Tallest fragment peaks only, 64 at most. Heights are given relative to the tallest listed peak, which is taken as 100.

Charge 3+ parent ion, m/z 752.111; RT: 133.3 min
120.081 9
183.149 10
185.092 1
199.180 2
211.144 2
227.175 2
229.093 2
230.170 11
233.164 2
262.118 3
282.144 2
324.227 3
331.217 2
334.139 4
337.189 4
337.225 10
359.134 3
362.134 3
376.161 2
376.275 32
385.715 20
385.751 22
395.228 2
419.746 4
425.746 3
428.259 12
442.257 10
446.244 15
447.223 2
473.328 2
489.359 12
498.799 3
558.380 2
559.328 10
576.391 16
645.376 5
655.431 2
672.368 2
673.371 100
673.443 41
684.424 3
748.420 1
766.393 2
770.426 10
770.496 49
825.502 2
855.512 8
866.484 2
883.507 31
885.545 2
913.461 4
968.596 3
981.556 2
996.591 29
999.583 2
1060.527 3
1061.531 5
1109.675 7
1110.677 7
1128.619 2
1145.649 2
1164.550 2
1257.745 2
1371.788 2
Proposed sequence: (tmt)-TDLNPILIFNNPPSIK(tmt) (99%)
Calculated monoisotopic mass: 2253.3138 Da
Bond coverage: 13 of 15
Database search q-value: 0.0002
From protein: Guanylate kinase (oya, Q9VTB3)
Residues: 144-159
Species: Drosophila melanogaster
Neutral mass: 2253.311 Da
Explained peaks:
F immonium 120.08
internal PI-CO 183.15
internal PS 185.09
internal IL-CO 199.18
internal PI 211.14
internal IL 227.18
internal NN 229.09
intact tag 230.17
internal FN 262.12
internal PPS 282.14
internal PIL 324.23
b1 331.22
y4^2+ 337.23
internal FNN 376.16
y1 376.28
y5^2+ 385.75
internal PPSI 395.23
b2 446.24
y2 489.36
y3-H2O 558.38
b3 559.33
y3 576.39
a4 645.38
y4-H2O 655.43
b4 673.37
y4 673.44
b5 770.43
y5 770.50
a6 855.51
b6-NH3 866.48
b6 883.51
a7 968.60
y7-NH3 981.56
b7 996.59
b8 1109.68
b8 isotope 1110.68
y8-NH3 1128.62
y8 1145.65

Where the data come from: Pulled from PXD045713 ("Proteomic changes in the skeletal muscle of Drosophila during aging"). Taxonomy: Drosophila melanogaster. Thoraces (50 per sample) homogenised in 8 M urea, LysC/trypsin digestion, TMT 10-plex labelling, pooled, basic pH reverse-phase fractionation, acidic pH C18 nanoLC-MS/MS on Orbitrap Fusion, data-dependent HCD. Experimental condition: run type: fraction series; strain: w1118; material: thorax (skeletal muscle), male; mixed conditions: age 1 week and 8 weeks; fraction: 10. Protease used: trypsin. The measurements used Orbitrap Fusion as the mass spectrometer and HCD for fragmentation.